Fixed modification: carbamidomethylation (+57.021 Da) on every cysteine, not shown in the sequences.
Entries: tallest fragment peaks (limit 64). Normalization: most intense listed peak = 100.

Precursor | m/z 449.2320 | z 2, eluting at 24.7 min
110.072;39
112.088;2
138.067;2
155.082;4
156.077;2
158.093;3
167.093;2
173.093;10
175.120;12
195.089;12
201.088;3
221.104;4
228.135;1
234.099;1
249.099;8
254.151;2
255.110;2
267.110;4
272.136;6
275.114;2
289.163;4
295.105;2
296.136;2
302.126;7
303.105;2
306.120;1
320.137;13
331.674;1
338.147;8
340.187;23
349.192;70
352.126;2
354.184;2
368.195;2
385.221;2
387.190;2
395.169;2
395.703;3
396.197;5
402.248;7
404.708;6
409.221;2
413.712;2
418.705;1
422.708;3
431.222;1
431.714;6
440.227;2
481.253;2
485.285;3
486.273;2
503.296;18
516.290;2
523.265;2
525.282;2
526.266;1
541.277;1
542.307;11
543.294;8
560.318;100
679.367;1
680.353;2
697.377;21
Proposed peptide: AEHGTLNR
Certainty: high
Other contenders: none
Elemental formula: C36H60N14O13; Theoretical neutral mass: 896.4464 Da; Matched intensity: 85%; Cleavages seen: 7 of 7; Organism: Homo sapiens; Observed mass: 896.449 Da
Fragment matches:
175.120,y1
289.163,y2
402.248,y3
503.296,y4
560.318,y5
697.377,y6
349.192,y6++
413.712,y7++
201.088,b2
338.147,b3
395.169,b4
158.093,y1-NH3
272.136,y2-NH3
385.221,y3-NH3
485.285,y4-H2O
486.273,y4-NH3
542.307,y5-H2O
543.294,y5-NH3
679.367,y6-H2O
680.353,y6-NH3
340.187,y6-H2O++
404.708,y7-H2O++
320.137,b3-H2O
173.093,a2
440.227,parent-H2O++
167.093,int HG-CO
195.089,int HG
228.135,int LN
249.099,int EH-H2O
267.110,int EH
296.136,int HGT
409.221,int HGTL
110.072,imm(H)
112.088,imm(R-NH3)

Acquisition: Sample source (organism): Homo sapiens. Method used for fragmentation: HCD.